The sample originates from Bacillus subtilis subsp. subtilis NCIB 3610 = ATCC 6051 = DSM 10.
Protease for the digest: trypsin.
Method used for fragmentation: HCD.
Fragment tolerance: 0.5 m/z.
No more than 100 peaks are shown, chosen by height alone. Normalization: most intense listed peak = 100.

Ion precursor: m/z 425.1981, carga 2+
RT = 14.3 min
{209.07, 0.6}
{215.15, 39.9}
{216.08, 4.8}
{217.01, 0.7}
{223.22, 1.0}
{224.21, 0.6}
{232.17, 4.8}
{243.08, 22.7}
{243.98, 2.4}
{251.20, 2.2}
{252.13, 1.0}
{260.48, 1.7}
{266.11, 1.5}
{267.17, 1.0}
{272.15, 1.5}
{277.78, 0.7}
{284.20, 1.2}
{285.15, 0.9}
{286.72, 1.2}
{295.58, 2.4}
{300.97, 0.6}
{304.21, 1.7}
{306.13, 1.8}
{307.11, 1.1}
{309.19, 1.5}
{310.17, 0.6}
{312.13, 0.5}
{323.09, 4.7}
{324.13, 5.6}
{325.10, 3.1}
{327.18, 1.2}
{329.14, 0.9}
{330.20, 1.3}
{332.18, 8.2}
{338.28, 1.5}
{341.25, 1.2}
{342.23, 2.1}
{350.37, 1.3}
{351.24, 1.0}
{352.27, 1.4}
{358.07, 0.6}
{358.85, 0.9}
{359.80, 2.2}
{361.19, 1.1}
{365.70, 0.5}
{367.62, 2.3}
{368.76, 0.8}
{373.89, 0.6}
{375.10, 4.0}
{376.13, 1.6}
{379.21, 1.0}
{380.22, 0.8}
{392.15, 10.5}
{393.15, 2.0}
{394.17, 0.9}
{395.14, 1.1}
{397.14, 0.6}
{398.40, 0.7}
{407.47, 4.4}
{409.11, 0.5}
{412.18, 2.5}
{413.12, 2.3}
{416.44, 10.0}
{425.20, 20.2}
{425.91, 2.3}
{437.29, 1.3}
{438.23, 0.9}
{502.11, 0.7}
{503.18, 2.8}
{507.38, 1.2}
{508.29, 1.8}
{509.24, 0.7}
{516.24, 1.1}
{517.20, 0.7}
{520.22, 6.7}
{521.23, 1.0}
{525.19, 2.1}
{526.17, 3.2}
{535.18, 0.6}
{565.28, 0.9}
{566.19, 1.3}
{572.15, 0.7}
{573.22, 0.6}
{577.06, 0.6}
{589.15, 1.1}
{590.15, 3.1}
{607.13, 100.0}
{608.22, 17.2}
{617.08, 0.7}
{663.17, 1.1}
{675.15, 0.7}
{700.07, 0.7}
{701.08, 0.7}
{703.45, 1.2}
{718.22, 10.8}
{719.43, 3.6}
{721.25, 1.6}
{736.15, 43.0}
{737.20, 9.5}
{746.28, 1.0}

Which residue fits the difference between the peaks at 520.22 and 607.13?
For a gap of 86.91, the match is serine (S), with residue mass 87.03.

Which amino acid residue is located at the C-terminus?
Residue: arginine (R).

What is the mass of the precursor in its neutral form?
848.382 Da, calculated as (m/z − 1.00728) × 2.

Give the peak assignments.
- 215.15: a2
- 232.17: y2
- 243.08: b2
- 375.10: y3-NH3
- 392.15: y3
- 393.15: y3 isotope
- 416.44: precursor-H2O++
- 503.18: y4-NH3
- 520.22: y4
- 521.23: y4 isotope
- 607.13: y5
- 608.22: y5 isotope
- 718.22: y6-H2O
- 736.15: y6
- 737.20: y6 isotope

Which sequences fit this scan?
IESQC[Carbamidomethyl]GR
Probability: 0.99

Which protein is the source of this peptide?
NADPH-dependent reductase BacG (bacG, P39644), residues 76 to 82.

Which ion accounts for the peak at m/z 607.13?
The annotation at m/z 607.13 is y5, which stands for the last 5 residues (SQCGR), charge 1+.

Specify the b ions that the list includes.
b2.

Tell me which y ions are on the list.
y2, y3, y4, y5 and y6.